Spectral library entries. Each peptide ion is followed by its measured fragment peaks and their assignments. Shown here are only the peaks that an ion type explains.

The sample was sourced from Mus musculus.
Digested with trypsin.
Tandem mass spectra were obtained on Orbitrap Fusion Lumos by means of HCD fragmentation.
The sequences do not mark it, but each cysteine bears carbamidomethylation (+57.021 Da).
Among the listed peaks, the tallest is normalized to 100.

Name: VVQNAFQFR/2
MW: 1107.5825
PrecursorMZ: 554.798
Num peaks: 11
101.071 45 imm(Q)
120.081 32 imm(F)
171.149 100 a2
175.119 30 y1
199.143 16 b2
322.186 9 y2
450.248 10 y3
597.312 43 y4
668.349 16 y5
782.388 46 y6
910.453 81 y7
Confidence: 99%

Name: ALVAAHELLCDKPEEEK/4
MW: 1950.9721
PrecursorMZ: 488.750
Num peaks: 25
102.055 7 imm(E)
110.072 28 imm(H)
129.102 46 y1-H2O
130.086 13 y1-NH3
143.118 12 internal-VA-CO
147.113 20 y1
157.133 100 a2
171.113 16 internal-VA
185.128 33 b2
209.103 8 internal-AH
258.144 13 y2-H2O
267.108 6 internal-HE
276.160 11 y2
356.146 7 internal-PEE
409.184 7 internal-AAHE
509.577 19 y12(3+)
517.727 7 y8(2+)
533.253 12 y13(3+)
556.936 15 y14(3+)
589.957 22 y15(3+)
631.293 28 y5
695.331 9 y11(2+)
763.864 10 y12(2+)
799.375 6 y13(2+)
834.895 8 y14(2+)
Confidence: 99%

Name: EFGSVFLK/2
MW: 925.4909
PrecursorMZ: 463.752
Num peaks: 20
102.055 11 a1
117.066 21 internal-GS-CO
120.081 100 imm(F)
129.102 39 y1-H2O
130.086 29 y1-NH3
145.061 9 internal-GS
147.113 62 y1
226.118 16 internal-GSV-H2O
244.129 10 internal-GSV
247.143 8 internal-VF
249.123 47 a2
259.108 54 b2-H2O
260.196 34 y2
391.198 13 internal-FGSV
403.161 14 b4-H2O
407.265 49 y3
506.334 25 y4
593.365 14 y5
632.373 8 y6-H2O
650.387 78 y6
Confidence: 99%

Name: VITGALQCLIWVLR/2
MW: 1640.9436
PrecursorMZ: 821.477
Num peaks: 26
101.071 7 imm(Q)
159.076 18 internal-TG
159.091 12 imm(W)
175.118 28 y1
185.165 100 a2
213.160 54 b2
215.139 6 internal-IT
230.113 44 internal-TGA
242.150 14 internal-LQ
288.203 22 y2
314.207 5 b3
343.196 15 internal-ITGA
387.269 18 y3
414.271 12 a5
424.253 7 b5-H2O
442.263 19 b5
573.350 54 y4
686.432 25 y5
799.513 18 y6
959.550 52 y7
1070.579 12 y8-NH3
1087.606 58 y8
1200.692 36 y9
1271.720 7 y10
1328.744 28 y11
1429.793 45 y12
Confidence: 99%

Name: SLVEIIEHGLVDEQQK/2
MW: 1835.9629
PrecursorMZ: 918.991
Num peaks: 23
101.071 21 imm(Q)
110.071 33 imm(H)
129.102 39 y1-H2O
130.087 26 y1-NH3
147.113 39 y1
173.129 25 a2
201.123 100 b2
229.117 37 internal-VE
257.159 32 y2-H2O
258.108 36 internal-EQ
258.142 20 y2-NH3
342.201 19 internal-LVE
429.233 85 b4
532.270 33 y4
542.320 63 b5
647.297 35 y5
704.864 30 y12(2+)
916.468 84 y8
1053.538 34 y9
1091.600 23 b10
1182.563 30 y10
1190.667 26 b11
1295.657 65 y11
Confidence: 99%